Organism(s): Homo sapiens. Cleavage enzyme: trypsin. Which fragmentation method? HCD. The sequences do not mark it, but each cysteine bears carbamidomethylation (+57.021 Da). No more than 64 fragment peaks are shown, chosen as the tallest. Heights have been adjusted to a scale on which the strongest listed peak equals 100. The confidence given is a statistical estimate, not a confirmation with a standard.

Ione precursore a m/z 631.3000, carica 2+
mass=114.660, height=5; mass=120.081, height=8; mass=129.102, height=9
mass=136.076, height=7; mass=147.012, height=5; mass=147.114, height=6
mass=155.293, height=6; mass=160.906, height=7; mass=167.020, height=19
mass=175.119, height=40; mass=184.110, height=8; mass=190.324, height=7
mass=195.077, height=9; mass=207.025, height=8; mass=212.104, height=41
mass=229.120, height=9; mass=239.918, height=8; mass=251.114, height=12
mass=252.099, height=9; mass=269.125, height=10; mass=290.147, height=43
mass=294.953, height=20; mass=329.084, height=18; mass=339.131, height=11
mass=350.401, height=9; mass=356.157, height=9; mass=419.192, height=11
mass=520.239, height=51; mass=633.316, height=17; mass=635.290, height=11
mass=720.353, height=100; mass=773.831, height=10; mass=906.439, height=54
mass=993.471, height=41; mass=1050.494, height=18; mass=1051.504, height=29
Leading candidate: NPGSWSLTEDR
Probability: 0.90
Calculated monoisotopic mass: 1260.5735 Da | Error: +9.5 ppm | Protein match: Zinc finger protein 324A (ZNF324, O75467) | Residues: 78-88 | Organism: Homo sapiens | Neutral mass: 1260.585 Da
Fragment matches: {"y1": 175.12, "a2": 184.11, "b2-NH3": 195.08, "b2": 212.10, "b3-H2O": 251.11, "b3-NH3": 252.10, "b3": 269.13, "y2": 290.15, "b4-NH3": 339.13, "b4": 356.16, "y3": 419.19, "y4": 520.24, "y5": 633.32, "y6": 720.35, "y7": 906.44, "y8": 993.47, "y9": 1050.49}